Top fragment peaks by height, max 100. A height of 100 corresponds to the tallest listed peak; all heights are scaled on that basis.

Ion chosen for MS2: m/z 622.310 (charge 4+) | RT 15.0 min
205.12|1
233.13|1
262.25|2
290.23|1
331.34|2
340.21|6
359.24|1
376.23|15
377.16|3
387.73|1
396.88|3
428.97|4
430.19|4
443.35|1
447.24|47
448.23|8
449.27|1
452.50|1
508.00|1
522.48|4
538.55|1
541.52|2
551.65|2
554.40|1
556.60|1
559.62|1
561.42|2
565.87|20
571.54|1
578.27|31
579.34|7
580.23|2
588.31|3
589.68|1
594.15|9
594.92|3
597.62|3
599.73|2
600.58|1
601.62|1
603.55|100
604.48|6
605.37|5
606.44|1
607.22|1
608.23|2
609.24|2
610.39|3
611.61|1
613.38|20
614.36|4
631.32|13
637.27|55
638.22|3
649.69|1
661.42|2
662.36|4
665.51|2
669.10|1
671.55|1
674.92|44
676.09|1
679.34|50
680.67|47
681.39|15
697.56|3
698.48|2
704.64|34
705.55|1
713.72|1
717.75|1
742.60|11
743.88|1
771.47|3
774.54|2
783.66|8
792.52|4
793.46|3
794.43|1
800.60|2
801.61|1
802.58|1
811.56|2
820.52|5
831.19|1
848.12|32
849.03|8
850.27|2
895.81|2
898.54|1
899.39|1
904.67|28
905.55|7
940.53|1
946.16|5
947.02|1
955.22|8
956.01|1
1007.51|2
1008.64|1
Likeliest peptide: RKVTKPHLC[+57.0215]SADGDEITMANSR - 0.99
Chemical formula: C101H172N34O35S2; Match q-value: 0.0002; Protein: Lengsin (Lgsn, Q7TT51); Precursor neutral mass: 2485.211 Da
Annotation: 603.55 b16^3 | 637.27 b17^3 | 679.34 y6 | 447.24 y4 | 680.67 b18^3 | 674.92 y13-18^2 or b18-18^3 | 704.64 b19^3 | 848.12 b15^2 | 578.27 y5 | 904.67 b16^2 | 565.87 b15^3 | 613.38 b5 | 376.23 y3 | 742.60 b20^3 | 448.23 y4 iso1 | 783.66 b14^2 | 955.22 b17^2 | 579.34 y5 iso1 | 340.21 y6^2 | 820.52 y15^2 | 430.19 y4-17 | 614.36 b5 iso1 | 792.52 y7 | 697.56 b12^2 | 377.16 y3 iso1

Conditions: Taxonomy: Rattus norvegicus. Recorded for this sample: strain: Brown Norway; material: retina. The enzyme used for digestion was trypsin. The instrument was LTQ Orbitrap Velos. Low-resolution MS/MS; allow 0.5 m/z on fragment masses.